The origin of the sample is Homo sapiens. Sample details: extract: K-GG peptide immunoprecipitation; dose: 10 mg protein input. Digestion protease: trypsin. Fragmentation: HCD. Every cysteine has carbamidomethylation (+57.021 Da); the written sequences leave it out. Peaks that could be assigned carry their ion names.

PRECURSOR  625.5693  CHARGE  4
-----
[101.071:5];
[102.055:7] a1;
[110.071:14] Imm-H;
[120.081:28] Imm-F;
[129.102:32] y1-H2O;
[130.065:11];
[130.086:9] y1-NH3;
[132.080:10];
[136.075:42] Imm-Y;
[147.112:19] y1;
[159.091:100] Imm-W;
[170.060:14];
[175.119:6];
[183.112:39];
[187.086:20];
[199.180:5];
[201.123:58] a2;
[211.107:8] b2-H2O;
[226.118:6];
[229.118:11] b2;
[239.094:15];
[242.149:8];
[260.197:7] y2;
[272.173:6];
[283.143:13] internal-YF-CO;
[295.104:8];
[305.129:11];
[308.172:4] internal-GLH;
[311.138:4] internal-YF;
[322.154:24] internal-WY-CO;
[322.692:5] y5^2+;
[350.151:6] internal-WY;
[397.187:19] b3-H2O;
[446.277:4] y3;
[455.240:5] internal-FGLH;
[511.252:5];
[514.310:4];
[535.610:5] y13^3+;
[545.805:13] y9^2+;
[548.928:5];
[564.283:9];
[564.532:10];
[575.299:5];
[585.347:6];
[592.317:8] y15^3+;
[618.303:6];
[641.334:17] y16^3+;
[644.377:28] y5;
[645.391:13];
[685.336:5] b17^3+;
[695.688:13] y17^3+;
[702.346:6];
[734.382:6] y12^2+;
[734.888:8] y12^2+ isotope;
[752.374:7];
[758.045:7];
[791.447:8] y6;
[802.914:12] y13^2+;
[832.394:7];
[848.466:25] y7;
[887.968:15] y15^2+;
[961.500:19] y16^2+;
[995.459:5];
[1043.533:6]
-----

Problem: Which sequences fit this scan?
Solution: EVWYFGLHYVDNKGFPTWLK (99%)

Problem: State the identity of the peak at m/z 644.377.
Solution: The peak at m/z 644.377 is y5: the last 5 residues (PTWLK), charge 1+.

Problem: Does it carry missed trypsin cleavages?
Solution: Yes: after K13 (1 in all).